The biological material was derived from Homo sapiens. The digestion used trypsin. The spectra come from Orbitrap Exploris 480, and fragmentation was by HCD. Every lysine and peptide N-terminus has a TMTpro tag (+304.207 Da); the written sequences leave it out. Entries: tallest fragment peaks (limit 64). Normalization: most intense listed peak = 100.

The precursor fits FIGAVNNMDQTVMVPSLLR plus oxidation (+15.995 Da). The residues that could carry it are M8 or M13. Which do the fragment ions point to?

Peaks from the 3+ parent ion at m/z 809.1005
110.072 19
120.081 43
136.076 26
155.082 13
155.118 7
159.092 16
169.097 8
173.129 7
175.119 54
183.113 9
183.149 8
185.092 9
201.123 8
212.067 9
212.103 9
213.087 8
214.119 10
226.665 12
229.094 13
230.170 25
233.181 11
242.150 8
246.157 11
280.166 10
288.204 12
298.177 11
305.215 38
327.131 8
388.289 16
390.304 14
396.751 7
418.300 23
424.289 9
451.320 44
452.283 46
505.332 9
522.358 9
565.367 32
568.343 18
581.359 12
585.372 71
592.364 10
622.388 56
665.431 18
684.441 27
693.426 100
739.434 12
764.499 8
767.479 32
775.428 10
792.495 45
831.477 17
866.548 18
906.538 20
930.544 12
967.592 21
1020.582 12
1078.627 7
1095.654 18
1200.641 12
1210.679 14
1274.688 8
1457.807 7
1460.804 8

M13 accounts for y7 at 831.477, y8 at 930.544 and y11 at 1274.688, which M8 cannot do. So it is M13: FIGAVNNMDQTVM[+15.9949]VPSLLR.

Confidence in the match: 99%
Peak annotations: 120.081: immonium F | 173.129: internal-TV-CO | 175.119: y1 | 183.113: internal-TV-H2O | 185.092: internal-PS | 201.123: internal-TV | 214.119: internal-VN | 229.094: internal-NN | 242.150: internal-IGA | 280.166: internal-PSL-H2O | 288.204: y2 | 298.177: internal-PSL | 305.215: whole tag | 424.289: a1 | 452.283: b1 | 565.367: b2 | 568.343: y5-NH3 | 585.372: y5 | 622.388: b3 | 665.431: a4 | 684.441: y6 | 693.426: b4 | 764.499: a5 | 767.479: y7-CH4SO | 792.495: b5 | 831.477: y7 | 866.548: y8-CH4SO | 906.538: b6 | 930.544: y8 | 967.592: y9-CH4SO | 1020.582: b7 | 1095.654: y10-CH4SO | 1210.679: y11-CH4SO | 1274.688: y11